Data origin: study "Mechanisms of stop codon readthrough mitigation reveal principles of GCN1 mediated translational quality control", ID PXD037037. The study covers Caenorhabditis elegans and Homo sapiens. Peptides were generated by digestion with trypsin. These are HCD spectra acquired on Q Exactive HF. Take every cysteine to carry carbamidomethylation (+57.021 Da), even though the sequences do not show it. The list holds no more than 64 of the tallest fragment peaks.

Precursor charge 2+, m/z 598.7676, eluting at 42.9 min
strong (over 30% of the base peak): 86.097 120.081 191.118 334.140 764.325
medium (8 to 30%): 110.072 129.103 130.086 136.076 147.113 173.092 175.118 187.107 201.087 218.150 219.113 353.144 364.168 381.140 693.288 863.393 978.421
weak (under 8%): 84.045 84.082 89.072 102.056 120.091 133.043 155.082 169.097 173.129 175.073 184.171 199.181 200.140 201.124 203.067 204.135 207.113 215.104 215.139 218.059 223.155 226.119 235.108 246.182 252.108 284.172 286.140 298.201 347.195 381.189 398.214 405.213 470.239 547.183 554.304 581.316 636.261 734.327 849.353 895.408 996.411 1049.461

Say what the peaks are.
- 84.045: immonium E-H2O
- 84.082: immonium K-NH3
- 102.056: immonium E
- 120.081: immonium F
- 129.103: y1-H2O
- 130.086: y1-NH3
- 133.043: immonium C(cam)
- 147.113: y1
- 173.092: internal EA-CO
- 187.107: internal DV-CO
- 191.118: a2
- 200.140: y2-H2O
- 201.087: internal EA
- 201.124: y2-NH3
- 215.104: internal DV
- 218.059: internal GC
- 218.150: y2
- 219.113: b2
- 286.140: internal ADV
- 334.140: b3
- 347.195: y3
- 636.261: y5
- 693.288: y6
- 764.325: y7
- 863.393: y8
- 978.421: y9
- 1049.461: y10

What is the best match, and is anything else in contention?
1) FADVAGCEEAK: 99%

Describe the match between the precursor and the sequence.
The error is +2.3 ppm, given a calculated m/z of 598.7662.